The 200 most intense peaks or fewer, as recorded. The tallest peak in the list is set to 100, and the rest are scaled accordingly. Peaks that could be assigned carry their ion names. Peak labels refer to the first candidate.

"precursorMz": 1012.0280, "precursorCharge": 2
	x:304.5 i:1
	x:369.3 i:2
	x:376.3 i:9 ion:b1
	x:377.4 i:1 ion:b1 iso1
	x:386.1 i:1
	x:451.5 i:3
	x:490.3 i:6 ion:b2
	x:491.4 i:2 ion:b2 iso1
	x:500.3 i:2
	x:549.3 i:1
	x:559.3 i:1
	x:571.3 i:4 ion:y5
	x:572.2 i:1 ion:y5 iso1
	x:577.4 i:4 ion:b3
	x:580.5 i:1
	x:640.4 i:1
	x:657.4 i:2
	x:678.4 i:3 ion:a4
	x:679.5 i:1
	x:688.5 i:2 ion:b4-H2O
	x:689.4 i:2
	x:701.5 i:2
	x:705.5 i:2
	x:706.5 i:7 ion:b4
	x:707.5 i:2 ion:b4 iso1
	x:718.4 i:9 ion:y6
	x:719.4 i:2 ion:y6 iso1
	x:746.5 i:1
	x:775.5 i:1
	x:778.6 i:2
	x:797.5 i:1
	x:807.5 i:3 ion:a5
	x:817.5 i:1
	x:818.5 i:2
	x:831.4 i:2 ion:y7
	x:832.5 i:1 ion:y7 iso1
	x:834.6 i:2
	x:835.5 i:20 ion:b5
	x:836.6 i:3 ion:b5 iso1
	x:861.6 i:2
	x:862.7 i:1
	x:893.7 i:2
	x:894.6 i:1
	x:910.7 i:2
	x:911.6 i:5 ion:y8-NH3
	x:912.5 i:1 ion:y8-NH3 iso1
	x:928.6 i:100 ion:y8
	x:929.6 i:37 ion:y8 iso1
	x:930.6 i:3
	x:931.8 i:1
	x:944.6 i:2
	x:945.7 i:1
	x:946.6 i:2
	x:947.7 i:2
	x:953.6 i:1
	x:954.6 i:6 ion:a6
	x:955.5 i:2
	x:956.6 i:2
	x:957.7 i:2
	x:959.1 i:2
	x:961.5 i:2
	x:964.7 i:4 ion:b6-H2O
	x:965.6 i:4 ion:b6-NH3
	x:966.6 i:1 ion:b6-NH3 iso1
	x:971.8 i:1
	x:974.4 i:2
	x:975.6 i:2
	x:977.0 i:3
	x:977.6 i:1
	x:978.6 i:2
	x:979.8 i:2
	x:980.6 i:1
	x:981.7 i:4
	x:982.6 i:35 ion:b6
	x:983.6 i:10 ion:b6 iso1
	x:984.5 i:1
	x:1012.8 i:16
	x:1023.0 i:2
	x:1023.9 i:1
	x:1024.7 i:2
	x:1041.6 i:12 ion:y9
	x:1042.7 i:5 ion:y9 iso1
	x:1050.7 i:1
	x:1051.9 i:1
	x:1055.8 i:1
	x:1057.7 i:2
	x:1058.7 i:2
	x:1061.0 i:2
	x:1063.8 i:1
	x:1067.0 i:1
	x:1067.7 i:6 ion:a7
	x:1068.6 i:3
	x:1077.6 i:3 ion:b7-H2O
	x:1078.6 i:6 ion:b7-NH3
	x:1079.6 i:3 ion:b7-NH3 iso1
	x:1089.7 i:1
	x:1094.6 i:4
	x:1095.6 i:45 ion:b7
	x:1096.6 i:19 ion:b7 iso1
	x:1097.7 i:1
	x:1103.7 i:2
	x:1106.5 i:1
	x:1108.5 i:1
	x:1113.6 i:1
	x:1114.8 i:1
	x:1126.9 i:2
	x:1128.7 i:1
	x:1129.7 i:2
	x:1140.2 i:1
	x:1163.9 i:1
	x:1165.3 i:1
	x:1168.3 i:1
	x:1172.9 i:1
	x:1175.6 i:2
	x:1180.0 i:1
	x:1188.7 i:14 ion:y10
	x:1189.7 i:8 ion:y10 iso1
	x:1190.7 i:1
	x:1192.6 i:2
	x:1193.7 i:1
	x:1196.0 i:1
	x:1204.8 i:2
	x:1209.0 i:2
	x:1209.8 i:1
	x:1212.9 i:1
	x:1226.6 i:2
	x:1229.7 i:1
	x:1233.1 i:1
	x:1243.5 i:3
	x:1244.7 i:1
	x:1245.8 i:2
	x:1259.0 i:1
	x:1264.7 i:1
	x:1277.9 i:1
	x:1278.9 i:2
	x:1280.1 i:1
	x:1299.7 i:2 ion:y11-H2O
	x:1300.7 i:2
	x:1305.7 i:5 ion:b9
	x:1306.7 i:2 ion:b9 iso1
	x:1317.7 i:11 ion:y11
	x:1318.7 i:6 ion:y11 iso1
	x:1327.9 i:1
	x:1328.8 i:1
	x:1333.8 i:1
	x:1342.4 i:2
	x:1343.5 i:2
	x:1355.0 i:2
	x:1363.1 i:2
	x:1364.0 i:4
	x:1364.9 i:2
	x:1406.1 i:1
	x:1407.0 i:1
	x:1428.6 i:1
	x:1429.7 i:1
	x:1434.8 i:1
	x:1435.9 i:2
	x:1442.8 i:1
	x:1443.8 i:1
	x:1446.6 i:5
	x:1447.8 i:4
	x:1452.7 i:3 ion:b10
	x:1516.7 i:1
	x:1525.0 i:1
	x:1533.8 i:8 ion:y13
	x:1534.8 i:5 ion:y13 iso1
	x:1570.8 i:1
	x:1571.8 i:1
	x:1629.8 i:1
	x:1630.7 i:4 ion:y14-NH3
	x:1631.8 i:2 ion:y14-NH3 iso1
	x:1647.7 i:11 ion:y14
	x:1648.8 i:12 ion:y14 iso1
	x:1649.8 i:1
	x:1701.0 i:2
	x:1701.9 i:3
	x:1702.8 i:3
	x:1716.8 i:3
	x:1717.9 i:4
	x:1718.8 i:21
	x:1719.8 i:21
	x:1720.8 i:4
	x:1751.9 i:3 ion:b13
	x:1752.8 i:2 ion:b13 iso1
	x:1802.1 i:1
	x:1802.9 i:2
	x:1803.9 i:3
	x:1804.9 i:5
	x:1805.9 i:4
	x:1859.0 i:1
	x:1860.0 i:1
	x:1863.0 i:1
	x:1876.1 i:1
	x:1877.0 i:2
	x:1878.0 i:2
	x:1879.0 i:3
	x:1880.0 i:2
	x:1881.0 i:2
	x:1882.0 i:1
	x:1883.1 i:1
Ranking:
* [iTRAQ8plex]-ANSEEFIPIFANNPR [firm, 99%]
Mods: an iTRAQ 8-plex tag on the N-terminus
Chemical formula: C84[13C]7H139N24[15N]O27
Calculated mass: 2022.0477 Da
Matched intensity: 61%
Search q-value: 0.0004
Source protein: Vacuolar protein sorting-associated protein 11 homolog (Vps11, D3ZTB4)
Residues the ladder does not order: A11-N13, P14-R15

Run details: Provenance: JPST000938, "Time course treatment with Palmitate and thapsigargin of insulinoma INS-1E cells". The sample originates from Rattus rattus. Sample conditions: material: INS-1E insulinoma cells; strain: INS-1E. For digestion, trypsin was used. MS/MS on LTQ Orbitrap Velos, fragmentation by CID. Expect fragment mass errors of up to 0.5 m/z.